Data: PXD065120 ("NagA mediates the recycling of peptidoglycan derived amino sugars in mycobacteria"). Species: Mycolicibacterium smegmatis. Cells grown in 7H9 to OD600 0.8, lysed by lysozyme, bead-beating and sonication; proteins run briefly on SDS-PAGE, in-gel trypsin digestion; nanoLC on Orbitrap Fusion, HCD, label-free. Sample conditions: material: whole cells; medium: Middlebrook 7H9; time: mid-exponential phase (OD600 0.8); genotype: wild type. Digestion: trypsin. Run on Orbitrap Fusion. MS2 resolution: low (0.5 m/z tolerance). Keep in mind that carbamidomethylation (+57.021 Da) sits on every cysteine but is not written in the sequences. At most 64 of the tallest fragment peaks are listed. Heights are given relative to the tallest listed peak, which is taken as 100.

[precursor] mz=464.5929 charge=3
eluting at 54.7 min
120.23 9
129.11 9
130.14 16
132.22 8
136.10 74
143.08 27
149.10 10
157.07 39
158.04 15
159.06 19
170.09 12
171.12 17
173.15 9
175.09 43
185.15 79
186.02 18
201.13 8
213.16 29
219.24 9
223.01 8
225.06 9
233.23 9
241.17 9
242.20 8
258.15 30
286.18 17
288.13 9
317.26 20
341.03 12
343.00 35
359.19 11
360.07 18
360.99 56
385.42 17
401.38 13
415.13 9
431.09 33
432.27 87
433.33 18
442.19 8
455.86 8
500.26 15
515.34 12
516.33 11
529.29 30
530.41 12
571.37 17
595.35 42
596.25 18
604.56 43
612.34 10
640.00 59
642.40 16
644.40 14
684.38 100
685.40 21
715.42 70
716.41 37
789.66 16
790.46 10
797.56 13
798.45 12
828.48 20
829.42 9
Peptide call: LAIRDDIYGSLR
ID confidence: 0.99
Other contenders: nothing close
Modifications: none | Molecular formula: C61H102N18O19 | Explained intensity: 45% | Bond coverage: 7 of 11 | Measured neutral mass: 1390.757 Da | Order taken from the database: I3-D6, G9-S10
Peak annotations: 684.38: b6, 432.27: y4, 185.15: b2, 136.10: Y immonium, 640.00: y11++, 604.56: y10++, 175.09: y1, 595.35: y5, 157.07: y1-H2O or a2, 343.00: b6++, 685.40: b6 isotope, 433.33: y4 isotope, 596.25: y5 isotope, 797.56: b7, 288.13: y2